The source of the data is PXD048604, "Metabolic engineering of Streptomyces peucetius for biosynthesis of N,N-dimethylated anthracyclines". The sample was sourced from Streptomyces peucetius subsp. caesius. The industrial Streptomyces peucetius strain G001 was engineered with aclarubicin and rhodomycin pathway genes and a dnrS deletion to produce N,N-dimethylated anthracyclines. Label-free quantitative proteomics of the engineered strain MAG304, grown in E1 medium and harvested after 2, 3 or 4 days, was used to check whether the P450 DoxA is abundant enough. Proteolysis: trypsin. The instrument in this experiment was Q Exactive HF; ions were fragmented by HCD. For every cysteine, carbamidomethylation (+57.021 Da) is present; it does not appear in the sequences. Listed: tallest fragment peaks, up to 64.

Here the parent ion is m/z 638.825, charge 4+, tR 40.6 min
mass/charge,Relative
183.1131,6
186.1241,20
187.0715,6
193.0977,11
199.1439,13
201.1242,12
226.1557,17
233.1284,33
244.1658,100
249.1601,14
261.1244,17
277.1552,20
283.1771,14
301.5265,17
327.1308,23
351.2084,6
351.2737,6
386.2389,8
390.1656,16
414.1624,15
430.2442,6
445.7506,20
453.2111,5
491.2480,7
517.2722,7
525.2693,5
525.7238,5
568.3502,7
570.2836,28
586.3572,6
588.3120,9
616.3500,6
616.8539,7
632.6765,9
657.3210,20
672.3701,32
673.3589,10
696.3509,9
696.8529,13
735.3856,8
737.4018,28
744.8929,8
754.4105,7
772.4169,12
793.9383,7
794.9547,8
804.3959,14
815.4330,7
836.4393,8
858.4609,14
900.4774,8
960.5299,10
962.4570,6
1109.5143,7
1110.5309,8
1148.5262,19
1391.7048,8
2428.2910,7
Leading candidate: GKTVTVGEPYEPGKFSAFSPNDPK
Probability: 0.90
PTMs: none
Calculated monoisotopic mass: 2551.2595 Da
Intensity explained: 48%
Neutral mass: 2551.271 Da
Order not fixed by the main ion series: G1-K2, T3-V4, T5-V6, G7-E8, P9-E11, P12-K14, S16-A17, P20-D22, P23-K24
Explained peaks: 244.1658 is y_2; 570.2836 is y_5; 327.1308 is internal PND; 657.3210 is y_6; 186.1241 is b_2; 226.1557 is y_2-18; 390.1656 is internal EPY; 414.1624 is internal SPND; 283.1771 is internal PGK; 804.3959 is y_7; 696.8529 is y_13(2+) 13C; 772.4169 is b_8; 696.3509 is y_13(2+); 588.3120 is internal PGKFSA; 1391.7048 is y_13; 386.2389 is b_4; 1109.5143 is y_10; 754.4105 is b_8-18; 568.3502 is b_6-18; 586.3572 is b_6; 962.4570 is y_9; 430.2442 is internal PGKF; 453.2111 is internal FSAF